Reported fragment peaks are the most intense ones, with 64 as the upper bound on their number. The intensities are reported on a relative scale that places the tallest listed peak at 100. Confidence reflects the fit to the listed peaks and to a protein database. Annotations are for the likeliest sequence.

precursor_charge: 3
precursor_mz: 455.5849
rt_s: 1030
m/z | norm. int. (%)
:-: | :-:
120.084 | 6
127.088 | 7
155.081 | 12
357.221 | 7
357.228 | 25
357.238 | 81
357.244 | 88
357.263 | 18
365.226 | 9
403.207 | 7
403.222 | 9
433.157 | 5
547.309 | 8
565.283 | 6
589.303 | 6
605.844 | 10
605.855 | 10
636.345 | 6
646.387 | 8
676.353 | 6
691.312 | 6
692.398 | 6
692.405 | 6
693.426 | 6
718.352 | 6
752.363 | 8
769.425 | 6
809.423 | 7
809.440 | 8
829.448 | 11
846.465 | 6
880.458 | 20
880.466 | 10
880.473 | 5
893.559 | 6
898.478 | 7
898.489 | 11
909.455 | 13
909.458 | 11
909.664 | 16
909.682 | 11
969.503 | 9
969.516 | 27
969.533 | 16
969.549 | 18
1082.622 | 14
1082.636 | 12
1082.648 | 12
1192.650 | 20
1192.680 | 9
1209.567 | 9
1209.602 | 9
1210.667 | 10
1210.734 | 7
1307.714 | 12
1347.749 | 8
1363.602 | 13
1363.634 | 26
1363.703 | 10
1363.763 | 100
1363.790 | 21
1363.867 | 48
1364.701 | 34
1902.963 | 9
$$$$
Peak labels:
127.088: a2
155.081: b2
365.226: y3
565.283: b10-H2O++
605.844: y10++
636.345: y5
880.466: y7-H2O
898.478: y7
969.516: y8
1082.622: y9
1192.650: y10-H2O
1210.667: y10
1307.714: y11
Possible sequences:
1) GPQIAYVRDFKA: high, 99%
Modified residues: none; Formula: C63H97N17O17; Calculated monoisotopic mass: 1363.7248 Da; Mass error: +5.9 ppm; Intensity explained: 15%; Residues whose order the peaks leave open: Y6-V7, R8-D9, F10-A12

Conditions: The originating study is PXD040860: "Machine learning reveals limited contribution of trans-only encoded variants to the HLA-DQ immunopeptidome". The analysed material came from Homo sapiens. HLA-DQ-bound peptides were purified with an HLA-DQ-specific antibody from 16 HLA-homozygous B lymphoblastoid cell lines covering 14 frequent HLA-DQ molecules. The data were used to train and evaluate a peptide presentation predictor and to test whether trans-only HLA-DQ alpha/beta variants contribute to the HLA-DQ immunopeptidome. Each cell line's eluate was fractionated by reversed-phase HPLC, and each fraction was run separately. Conditions of this sample: run type: fraction series; strain: IHW09063; material: HLA-homozygous B lymphoblastoid cells; medium: RPMI with 15% fetal bovine serum and sodium pyruvate; extract: HLA-DQ-bound peptides (SPVL3 antibody affinity eluate); fraction: RP-HPLC fraction 20. The peptides were analyzed without enzymatic digestion. Acquisition instrument: TripleTOF 5600.